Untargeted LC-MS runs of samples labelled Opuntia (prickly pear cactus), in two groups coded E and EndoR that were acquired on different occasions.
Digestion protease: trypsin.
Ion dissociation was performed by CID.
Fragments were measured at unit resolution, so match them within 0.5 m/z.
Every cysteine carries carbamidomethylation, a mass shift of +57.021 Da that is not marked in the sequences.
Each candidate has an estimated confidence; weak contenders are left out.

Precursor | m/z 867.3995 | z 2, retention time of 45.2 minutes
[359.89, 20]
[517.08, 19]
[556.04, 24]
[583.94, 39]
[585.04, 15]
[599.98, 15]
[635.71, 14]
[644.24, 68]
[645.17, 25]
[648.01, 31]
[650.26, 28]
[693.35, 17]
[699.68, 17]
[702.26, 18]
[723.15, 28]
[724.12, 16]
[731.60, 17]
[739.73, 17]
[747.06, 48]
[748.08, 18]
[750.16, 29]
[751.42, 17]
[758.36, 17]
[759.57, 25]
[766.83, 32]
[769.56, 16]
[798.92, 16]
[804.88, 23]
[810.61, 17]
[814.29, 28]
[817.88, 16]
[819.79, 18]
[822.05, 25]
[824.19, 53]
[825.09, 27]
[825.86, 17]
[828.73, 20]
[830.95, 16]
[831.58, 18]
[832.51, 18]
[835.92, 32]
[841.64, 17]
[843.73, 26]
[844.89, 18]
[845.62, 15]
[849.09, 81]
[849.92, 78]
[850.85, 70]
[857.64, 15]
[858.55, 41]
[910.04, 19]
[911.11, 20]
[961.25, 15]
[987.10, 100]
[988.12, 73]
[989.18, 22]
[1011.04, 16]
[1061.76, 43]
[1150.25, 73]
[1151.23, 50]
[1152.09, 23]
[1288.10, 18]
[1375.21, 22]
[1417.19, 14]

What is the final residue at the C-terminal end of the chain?
That is arginine (R).

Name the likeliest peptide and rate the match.
AFVEHYYTTFDANR (0.99)

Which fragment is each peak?
ion	m/z
y3	359.89
y6	723.15
y7	824.19
y8	987.10
y9	1150.25
y10^2	644.24
y12^2	758.36
y13^2	831.58
b5	583.94
b6	747.06
b7	910.04
a5	556.04
precursor-H2O^2	858.55
b5+i	585.04
y6+i	724.12
b6+i	748.08
y7+i	825.09
y8+i	988.12
y9+i	1151.23

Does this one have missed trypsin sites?
It has none.

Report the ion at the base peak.
Ion: y8. m/z: 987.10. Corresponds to the last 8 residues (YTTFDANR), charge 1+.